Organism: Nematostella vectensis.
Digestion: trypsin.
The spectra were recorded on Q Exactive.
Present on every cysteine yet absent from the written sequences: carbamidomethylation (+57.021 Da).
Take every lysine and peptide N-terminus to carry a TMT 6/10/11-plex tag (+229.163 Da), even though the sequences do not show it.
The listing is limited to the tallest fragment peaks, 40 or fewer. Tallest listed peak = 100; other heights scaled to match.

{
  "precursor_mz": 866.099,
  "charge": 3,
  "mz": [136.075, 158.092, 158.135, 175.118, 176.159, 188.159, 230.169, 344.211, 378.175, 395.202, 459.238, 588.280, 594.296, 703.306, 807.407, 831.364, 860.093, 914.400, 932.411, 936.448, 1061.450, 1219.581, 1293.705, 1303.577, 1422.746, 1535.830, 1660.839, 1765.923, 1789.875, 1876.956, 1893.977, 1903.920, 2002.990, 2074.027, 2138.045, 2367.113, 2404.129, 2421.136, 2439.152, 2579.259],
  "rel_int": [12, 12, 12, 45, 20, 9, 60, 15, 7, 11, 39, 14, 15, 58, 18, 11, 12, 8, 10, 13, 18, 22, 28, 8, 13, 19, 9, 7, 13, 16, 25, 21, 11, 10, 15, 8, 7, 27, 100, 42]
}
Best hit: NDEDQTEIEKENVAQGYR
How sure: 0.99
Other contenders: n/a
Modified residues: only the fixed ones | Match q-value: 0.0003 | Observed mass: 2595.275 Da | Residues whose order the peaks leave open: G16-Y17
Explained peaks: 136.075 [Y immonium], 158.092 [y1-NH3], 175.118 [y1], 230.169 [tag ion], 344.211 [b1], 378.175 [y3-NH3], 395.202 [y3], 459.238 [b2], 588.280 [b3], 594.296 [y5], 703.306 [b4], 807.407 [y7], 831.364 [b5], 860.093 [precursor-H2O 3+], 914.400 [b6-H2O], 932.411 [b6], 936.448 [y8], 1061.450 [b7], 1293.705 [y9], 1303.577 [b9], 1422.746 [y10], 1535.830 [y11], 1660.839 [b10], 1765.923 [y13], 1789.875 [b11], 1876.956 [y14-NH3], 1893.977 [y14], 1903.920 [b12], 2002.990 [b13], 2074.027 [b14], 2138.045 [y16]